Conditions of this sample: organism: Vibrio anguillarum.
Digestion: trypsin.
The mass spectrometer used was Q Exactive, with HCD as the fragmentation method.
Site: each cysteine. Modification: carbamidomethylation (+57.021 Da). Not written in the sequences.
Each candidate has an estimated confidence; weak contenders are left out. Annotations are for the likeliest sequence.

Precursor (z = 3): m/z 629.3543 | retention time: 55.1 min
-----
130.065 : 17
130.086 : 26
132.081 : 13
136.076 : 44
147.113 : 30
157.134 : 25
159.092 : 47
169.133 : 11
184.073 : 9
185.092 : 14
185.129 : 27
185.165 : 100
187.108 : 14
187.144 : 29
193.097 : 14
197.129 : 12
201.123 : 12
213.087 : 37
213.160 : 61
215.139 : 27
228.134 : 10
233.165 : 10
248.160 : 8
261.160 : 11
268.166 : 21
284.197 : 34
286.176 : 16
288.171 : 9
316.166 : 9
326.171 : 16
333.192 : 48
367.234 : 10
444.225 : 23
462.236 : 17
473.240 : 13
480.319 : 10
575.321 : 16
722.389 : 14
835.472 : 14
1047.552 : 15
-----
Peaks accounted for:
* 147.11 = y1+ +K
* 333.19 = y2+ +W
* 462.24 = y3+ +E
* 575.32 = y4+ +I
* 722.39 = y5+ +F
* 835.47 = y6+ +L
* 1047.55 = y8+ +PD
* 213.16 = b2+ +IV
* 284.20 = b3+ +A
* 130.09 = y1-NH3+
* 316.17 = y2-NH3+
* 444.23 = y3-H2O+
* 480.32 = b5-H2O+
* 185.17 = a2+
* 157.13 = AI-CO internal
* 185.09 = PD-CO internal
* 185.13 = AI internal
* 187.14 = IT-CO internal
* 197.13 = IT-H2O internal
* 213.09 = PD internal
* 215.14 = IT internal
* 228.13 = LN internal
* 233.17 = LF-CO internal
* 261.16 = LF internal
* 268.17 = AIT-H2O internal
* 286.18 = AIT internal
* 326.17 = PDL internal
* 473.24 = PDLF internal
* 159.09 = immonium W
Proposed peptide: IVAITLNNPDLFIEWK
Confidence: 99%
PTMs: none; Monoisotopic mass: 1885.0349 Da; Cleavages seen: 9 of 15; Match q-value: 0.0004